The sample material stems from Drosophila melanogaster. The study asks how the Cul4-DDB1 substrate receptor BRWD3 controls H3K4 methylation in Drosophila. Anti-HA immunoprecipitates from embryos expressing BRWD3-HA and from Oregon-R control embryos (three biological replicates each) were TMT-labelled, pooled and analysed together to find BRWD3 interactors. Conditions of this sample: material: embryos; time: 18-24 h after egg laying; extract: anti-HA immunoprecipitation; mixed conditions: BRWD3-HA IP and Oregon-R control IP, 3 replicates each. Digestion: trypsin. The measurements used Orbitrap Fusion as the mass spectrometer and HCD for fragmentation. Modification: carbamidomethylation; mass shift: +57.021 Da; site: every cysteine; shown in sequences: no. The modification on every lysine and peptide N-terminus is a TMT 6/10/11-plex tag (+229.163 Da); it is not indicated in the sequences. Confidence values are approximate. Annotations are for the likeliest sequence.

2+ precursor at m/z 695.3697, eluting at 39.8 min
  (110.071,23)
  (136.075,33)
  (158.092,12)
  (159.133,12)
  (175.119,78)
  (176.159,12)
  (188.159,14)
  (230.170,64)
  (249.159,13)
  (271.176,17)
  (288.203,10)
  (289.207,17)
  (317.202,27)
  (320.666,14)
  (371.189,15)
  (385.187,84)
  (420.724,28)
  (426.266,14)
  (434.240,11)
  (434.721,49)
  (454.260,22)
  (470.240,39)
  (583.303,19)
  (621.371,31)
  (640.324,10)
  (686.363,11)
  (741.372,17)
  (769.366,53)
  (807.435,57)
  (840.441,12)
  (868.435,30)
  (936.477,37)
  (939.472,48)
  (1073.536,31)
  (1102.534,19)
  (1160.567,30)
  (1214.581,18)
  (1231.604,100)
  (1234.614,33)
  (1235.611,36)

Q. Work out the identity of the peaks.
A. 175.119 -> y1 +R; 288.203 -> y2 +I; 621.371 -> y5 +VAY; 807.435 -> y7 +GE; 936.477 -> y8 +E; 1073.536 -> y9 +H; 317.202 -> b1 +S; 454.260 -> b2 +H; 583.303 -> b3 +E; 640.324 -> b4 +G; 769.366 -> b5 +E; 385.187 -> b5^2+; 868.435 -> b6 +V; 434.721 -> b6^2+; 939.472 -> b7 +A; 470.240 -> b7^2+; 1102.534 -> b8 +Y; 158.092 -> y1-17; 271.176 -> y2-17; 434.240 -> y3-17; 289.207 -> a1; 426.266 -> a2; 741.372 -> a5; 840.441 -> a6; 686.363 -> parent-18^2+; 110.071 -> imm. H; 136.075 -> imm. Y; 230.170 -> tag ion

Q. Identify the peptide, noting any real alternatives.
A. SHEGEVAYIR
How sure: 99%
Other contenders: nothing close

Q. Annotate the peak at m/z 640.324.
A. The ion b4 accounts for m/z 640.324: the first 4 residues (SHEG), charge 1+.